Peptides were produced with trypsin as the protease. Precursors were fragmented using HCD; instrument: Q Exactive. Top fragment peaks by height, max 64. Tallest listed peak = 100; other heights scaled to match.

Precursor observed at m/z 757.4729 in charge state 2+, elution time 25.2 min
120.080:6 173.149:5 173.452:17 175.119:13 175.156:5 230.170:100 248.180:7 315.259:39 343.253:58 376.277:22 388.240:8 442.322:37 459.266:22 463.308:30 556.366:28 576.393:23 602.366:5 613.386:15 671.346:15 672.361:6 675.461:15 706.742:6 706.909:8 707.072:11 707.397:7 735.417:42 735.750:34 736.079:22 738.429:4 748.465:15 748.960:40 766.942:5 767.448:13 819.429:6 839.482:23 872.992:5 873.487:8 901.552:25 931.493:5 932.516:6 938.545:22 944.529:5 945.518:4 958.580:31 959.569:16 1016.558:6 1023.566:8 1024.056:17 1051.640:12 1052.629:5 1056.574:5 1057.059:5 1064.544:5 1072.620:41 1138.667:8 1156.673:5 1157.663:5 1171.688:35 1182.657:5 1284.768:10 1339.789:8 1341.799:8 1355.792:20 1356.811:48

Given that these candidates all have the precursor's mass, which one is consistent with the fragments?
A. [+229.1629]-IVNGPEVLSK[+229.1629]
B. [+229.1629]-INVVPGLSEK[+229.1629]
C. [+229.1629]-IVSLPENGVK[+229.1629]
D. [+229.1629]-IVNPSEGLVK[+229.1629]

Choice A, [+229.1629]-IVNGPEVLSK[+229.1629]. Matches among the b and y ions: 16 for A, 6 for B, 6 for C and 8 for D.

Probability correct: 99%
Labelled peaks: 376.277: y1 | 463.308: y2 | 576.393: y3 | 675.461: y4 | 901.552: y6 | 958.580: y7 | 1072.620: y8 | 1171.688: y9 | 343.253: b1 | 442.322: b2 | 556.366: b3 | 613.386: b4 | 839.482: b6 | 938.545: b7 | 1051.640: b8 | 1138.667: b9 | 315.259: a1 | 748.465: precursor-H2O(2+) | 748.960: precursor-NH3(2+) | 230.170: tag ion